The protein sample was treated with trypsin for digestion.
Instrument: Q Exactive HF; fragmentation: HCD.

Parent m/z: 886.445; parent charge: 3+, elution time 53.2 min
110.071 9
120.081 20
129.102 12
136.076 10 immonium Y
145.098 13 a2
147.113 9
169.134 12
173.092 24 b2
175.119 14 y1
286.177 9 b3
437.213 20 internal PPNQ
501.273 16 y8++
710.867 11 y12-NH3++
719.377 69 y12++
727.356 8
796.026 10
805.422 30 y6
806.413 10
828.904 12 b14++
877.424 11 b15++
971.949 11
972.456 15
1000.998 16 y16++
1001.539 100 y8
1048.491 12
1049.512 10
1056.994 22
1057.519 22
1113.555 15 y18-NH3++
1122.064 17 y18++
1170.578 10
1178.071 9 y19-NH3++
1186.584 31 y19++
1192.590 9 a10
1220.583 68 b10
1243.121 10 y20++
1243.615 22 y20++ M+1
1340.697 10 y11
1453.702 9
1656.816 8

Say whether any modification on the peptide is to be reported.
Modifications to report: none.

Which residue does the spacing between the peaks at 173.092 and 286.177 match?
Taking the difference yields 113.085, in agreement with leucine or isoleucine (L/I), residue mass 113.084.

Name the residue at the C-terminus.
R = arginine.

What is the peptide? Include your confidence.
TAIEEIYRDEPPNQPVTTELWR
Reliability: 0.99

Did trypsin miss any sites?
The sequence shows 1: after R8.

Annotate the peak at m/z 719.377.
m/z 719.377 is due to y12++, that is, the last 12 residues (PPNQPVTTELWR), charge 2+.